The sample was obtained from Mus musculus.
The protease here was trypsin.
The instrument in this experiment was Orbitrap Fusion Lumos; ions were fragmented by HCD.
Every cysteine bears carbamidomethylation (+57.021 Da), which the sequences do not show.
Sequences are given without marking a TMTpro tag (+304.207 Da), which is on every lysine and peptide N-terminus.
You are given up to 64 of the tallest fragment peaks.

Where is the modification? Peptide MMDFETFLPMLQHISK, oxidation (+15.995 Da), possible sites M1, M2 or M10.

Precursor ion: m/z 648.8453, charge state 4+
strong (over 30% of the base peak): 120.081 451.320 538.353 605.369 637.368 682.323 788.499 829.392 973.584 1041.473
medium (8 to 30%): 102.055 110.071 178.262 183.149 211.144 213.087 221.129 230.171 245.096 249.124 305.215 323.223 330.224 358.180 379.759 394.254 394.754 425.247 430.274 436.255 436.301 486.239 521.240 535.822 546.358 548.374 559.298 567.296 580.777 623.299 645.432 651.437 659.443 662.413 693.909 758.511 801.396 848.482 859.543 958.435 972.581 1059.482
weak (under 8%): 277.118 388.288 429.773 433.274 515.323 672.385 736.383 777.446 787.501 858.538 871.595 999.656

The assignment to M10 agrees with y8++ at 637.368, b3 at 682.323 and b4 at 829.392, while the assignment to M2 does not. The signal assigned to y8++ at 637.368, b3 at 682.323 and b4 at 829.392 is compatible with M10 and not with M1. The modification is on M10: MMDFETFLPM[Oxidation]LQHISK.

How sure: 0.99
Peak labels: 102.055 -> immonium E | 110.071 -> immonium H | 120.081 -> immonium F | 183.149 -> int. LP-CO | 211.144 -> int. LP | 221.129 -> int. TF-CO | 245.096 -> int. PM[Oxidation] | 249.124 -> int. TF | 277.118 -> int. FE | 305.215 -> cleaved tag | 358.180 -> int. LPM[Oxidation] | 394.754 -> y4++ | 425.247 -> y8+++ | 436.255 -> b1 | 451.320 -> y1 | 486.239 -> int. PM[Oxidation]LQ | 515.323 -> y6++ | 538.353 -> y2 | 567.296 -> b2 | 605.369 -> y8-CH4SO++ | 623.299 -> int. PM[Oxidation]LQH | 637.368 -> y8++ | 651.437 -> y3 | 682.323 -> b3 | 693.909 -> y9++ | 736.383 -> int. PM[Oxidation]LQHI | 788.499 -> y4 | 801.396 -> a4 | 829.392 -> b4 | 958.435 -> b5 | 1041.473 -> b6-H2O | 1059.482 -> b6